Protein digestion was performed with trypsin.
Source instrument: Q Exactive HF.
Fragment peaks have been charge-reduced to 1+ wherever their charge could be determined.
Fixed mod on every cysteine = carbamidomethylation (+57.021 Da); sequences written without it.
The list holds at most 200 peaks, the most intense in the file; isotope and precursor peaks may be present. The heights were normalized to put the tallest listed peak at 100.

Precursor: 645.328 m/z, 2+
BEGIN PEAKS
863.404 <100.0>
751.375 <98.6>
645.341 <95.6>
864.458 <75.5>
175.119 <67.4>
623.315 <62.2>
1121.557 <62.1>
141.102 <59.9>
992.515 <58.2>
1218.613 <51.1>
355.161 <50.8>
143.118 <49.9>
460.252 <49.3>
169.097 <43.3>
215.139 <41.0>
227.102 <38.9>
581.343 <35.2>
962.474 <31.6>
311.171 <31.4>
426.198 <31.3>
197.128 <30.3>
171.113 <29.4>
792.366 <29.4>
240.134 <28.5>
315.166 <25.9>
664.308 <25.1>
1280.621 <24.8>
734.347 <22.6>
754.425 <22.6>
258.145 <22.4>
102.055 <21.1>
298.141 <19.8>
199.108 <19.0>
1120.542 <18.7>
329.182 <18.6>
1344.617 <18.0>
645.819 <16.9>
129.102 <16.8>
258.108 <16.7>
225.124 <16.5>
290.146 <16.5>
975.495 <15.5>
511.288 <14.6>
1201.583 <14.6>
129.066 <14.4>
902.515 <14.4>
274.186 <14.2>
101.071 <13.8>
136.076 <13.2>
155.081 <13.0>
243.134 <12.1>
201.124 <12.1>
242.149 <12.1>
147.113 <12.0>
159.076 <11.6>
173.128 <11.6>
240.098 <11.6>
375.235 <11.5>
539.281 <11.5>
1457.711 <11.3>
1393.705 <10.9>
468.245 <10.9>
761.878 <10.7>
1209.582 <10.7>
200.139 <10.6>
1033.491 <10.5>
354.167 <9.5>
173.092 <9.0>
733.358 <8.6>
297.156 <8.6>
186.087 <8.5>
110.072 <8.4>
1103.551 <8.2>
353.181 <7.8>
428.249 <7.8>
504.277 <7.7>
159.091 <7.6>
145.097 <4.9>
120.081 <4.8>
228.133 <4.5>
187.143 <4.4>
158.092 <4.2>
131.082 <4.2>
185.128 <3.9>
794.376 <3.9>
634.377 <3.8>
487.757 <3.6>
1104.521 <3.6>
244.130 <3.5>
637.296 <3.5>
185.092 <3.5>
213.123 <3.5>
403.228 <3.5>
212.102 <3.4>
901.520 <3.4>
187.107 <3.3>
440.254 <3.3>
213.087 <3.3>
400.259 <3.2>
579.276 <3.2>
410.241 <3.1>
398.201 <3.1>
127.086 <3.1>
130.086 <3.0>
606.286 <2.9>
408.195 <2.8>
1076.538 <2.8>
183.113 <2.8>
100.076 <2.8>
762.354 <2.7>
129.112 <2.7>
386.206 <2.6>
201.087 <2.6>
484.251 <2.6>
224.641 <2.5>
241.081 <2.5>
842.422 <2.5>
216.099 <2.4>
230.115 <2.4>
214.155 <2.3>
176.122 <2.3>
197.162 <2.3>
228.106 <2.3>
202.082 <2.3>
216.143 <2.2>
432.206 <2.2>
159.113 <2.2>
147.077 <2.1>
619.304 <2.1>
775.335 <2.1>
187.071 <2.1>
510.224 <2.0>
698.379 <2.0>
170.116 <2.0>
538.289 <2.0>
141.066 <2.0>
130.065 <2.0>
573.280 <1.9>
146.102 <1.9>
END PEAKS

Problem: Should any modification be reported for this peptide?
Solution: No, there is none to report.

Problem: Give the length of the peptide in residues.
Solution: It contains 11 residues.

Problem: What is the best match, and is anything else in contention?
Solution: APEQIQYGIDR - 99%

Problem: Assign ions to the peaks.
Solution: y6+ (751.375); y7+ (864.458); y1+ (175.119); y5+ (623.315); y9+ (1121.557); a2+ (141.102); y8+ (992.515); y10+ (1218.613); int(PEQ) (355.161); int(GI-CO) (143.118); y4+ (460.252); b2+ (169.097); int(PE) (227.102); b4+ (426.198); int(GI) (171.113); y6-NH3+ (734.347); imm. E (102.055); b3+ (298.141); int(PE-CO) (199.108); int(EQ) (258.108); y2+ (290.146); y8-NH3+ (975.495); a5+ (511.288); y10-NH3+ (1201.583); imm. Q (101.071); imm. Y (136.076); int(QI) (242.149); int(EQ-H2O) (240.098); b5+ (539.281); int(PEQI) (468.245); y6-H2O+ (733.358); y9-H2O+ (1103.551); y1-NH3+ (158.092); y8-H2O++ (487.757); y3+ (403.228); a4+ (398.201); y5-NH3+ (606.286); imm. R (129.112); y3-NH3+ (386.206); int(EQ-CO) (230.115); int(QI-CO) (214.155); y1+ iso1 (176.122); int(PE) iso1 (228.106)

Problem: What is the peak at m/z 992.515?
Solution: The signal at m/z 992.515 corresponds to y8+, namely the last 8 residues (QIQYGIDR), charge 1+.